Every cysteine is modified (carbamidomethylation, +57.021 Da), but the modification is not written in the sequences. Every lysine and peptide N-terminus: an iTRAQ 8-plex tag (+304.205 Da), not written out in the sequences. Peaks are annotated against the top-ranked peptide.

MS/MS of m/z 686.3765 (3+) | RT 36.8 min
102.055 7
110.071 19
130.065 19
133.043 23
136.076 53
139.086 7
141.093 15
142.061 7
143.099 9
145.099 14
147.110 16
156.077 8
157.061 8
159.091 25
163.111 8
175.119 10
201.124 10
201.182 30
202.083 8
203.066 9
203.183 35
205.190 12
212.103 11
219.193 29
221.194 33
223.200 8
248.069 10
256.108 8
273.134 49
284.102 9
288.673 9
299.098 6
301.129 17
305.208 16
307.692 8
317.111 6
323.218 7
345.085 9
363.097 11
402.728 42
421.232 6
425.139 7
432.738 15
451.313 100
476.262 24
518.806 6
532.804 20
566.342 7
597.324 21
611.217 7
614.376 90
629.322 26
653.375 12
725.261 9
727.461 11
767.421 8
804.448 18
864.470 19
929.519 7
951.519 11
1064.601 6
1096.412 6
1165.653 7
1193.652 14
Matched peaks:
  451.313 y1
  402.728 b4²⁺
  476.262 b5²⁺
  597.324 b7²⁺
  532.804 b6²⁺
  864.470 y5
  804.448 b4
  432.738 y5²⁺
  1193.652 b7
  653.375 y3
  951.519 b5
  288.673 b2²⁺
  767.421 y4
  566.342 y2
  1165.653 a7
  102.055 E immonium
  1064.601 b6
  299.098 internal NSD-H2O
  317.111 internal NSD
Proposed peptide: RDIDFLEPNSDK
Confidence: 99%
Molecular formula: C76[13C]14H145N23[15N]2O29 | Cleavages seen: 9 of 11 | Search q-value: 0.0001 | Protein match: Inosine-5'-monophosphate dehydrogenase (C7M84_016990, A0A423SLJ4) | Location: 161-172 | Species: Penaeus vannamei | Observed mass: 2056.108 Da | Termini: one end was not made by the enzyme | Order not shown by the fragments: R1-D2, I3-D4

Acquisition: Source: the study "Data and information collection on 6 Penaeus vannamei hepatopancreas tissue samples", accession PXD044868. Organism(s): Penaeus vannamei. Proteins were digested with trypsin. Note that the instrument was Q Exactive HF.